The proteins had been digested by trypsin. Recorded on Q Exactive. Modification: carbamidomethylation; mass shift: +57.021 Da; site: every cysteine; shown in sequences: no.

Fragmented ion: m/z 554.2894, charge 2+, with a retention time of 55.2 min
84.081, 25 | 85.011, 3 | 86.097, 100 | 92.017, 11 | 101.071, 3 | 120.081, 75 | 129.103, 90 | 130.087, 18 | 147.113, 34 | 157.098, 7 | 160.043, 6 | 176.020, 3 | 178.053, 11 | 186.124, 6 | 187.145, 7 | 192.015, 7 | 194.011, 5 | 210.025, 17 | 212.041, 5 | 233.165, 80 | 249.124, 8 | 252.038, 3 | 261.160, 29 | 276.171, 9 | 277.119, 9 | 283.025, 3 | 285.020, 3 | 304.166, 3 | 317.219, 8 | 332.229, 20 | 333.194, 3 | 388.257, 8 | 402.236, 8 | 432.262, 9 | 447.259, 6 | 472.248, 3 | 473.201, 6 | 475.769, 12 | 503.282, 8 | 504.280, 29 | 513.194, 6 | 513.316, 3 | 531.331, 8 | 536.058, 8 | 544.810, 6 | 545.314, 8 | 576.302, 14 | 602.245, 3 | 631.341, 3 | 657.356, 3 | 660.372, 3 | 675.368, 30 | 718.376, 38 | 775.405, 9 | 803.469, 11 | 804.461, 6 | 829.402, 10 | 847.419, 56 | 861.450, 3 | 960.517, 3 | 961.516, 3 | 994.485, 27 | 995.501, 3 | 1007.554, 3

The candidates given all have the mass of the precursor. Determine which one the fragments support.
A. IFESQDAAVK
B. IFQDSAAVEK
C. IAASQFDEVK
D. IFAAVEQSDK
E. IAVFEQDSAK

Choose A, IFESQDAAVK.

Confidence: 99%
Interpreted peaks:
ion	m/z
y1	147.113
y3	317.219
y4	388.257
y5	503.282
y6	631.341
y7	718.376
y8	847.419
y9	994.485
b2	261.160
y1-18	129.103
y1-17	130.087
y8-18	829.402
a2	233.165
FE-28 internal	249.124
FE internal	277.119
immonium K-17	84.081
immonium L/I	86.097
immonium Q	101.071
immonium F	120.081
Probable co-eluting peptide: VGFKVEDGKK/2 at m/z 553.81, with b2 157.098, b3 304.166, y3 332.229, b4 432.262, y4 447.259, b5 531.331, y5 576.302, b6 660.372, y6 675.368, b7 775.405, y7 803.469, b9 960.517, y9 1007.554